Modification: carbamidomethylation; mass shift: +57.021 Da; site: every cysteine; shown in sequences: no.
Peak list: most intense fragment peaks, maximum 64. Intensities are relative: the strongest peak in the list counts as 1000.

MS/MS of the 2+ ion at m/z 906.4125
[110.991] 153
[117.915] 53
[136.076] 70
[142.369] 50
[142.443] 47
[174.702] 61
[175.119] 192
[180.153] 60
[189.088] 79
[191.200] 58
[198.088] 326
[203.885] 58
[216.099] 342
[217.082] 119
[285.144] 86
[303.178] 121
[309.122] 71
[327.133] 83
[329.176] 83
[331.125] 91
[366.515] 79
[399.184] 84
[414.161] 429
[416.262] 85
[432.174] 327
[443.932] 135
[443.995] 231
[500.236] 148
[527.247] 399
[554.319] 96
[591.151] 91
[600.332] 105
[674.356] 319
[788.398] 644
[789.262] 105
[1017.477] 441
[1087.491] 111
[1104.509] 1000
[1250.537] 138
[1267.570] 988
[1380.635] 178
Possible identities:
#1 SENTLYSNDNGSNLQR (secure, 99%)
Mods: none
Calculated mass: 1810.8082 Da
Error: +1.2 ppm
Explained intensity: 75%
Cleavages seen: 11 of 15
Species: Homo sapiens
Measured neutral mass: 1810.810 Da
Order taken from the database: S1-E2, N8-D9, G11-N13
Peak identities: 136.076 Y immonium | 175.119 y1 | 189.088 a2 | 198.088 internal NT-H2O | 216.099 internal NT | 217.082 b2 | 303.178 y2 | 331.125 b3 | 414.161 b4-H2O | 416.262 y3 | 432.174 b4 | 500.236 y9-H2O(2+) | 527.247 b5-H2O | 674.356 y6 | 788.398 y7 | 1017.477 y9 | 1104.509 y10 | 1250.537 y11-NH3 | 1267.570 y11

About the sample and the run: Sample organism: Homo sapiens. Peptide fragmentation: HCD.